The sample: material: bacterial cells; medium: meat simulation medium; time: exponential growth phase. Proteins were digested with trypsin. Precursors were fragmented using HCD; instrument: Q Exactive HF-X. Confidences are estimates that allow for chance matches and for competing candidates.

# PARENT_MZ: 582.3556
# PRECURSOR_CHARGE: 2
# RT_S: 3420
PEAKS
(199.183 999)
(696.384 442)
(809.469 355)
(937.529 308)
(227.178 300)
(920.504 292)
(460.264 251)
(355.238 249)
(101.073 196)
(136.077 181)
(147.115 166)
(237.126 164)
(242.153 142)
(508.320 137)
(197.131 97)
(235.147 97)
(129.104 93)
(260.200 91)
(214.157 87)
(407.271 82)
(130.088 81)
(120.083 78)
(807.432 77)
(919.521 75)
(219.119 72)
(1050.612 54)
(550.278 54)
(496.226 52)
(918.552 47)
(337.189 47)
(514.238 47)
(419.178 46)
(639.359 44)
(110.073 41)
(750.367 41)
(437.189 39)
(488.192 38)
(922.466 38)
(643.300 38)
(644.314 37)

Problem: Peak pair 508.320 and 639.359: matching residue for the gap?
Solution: Between the peaks lies a gap of 131.039, matching methionine (M), for which the residue mass is 131.040.

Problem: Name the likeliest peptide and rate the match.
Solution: IIQIGMTFIK
Confidence: very high

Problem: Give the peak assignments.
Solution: a_2 at 199.183, y_6 at 696.384, y_7 at 809.469, y_8 at 937.529, b_2 at 227.178, y_8-NH3 at 920.504, y_8-H2O++ at 460.264, b_3 at 355.238, imm. Q at 101.073, y_1 at 147.115, internal IQ at 242.153, y_4 at 508.320, y_1-H2O at 129.104, y_2 at 260.200, internal IQ-CO at 214.157, y_3 at 407.271, y_1-NH3 at 130.088, imm. F at 120.083, y_8-H2O at 919.521, y_9 at 1050.612, y_5 at 639.359, internal GMTF at 437.189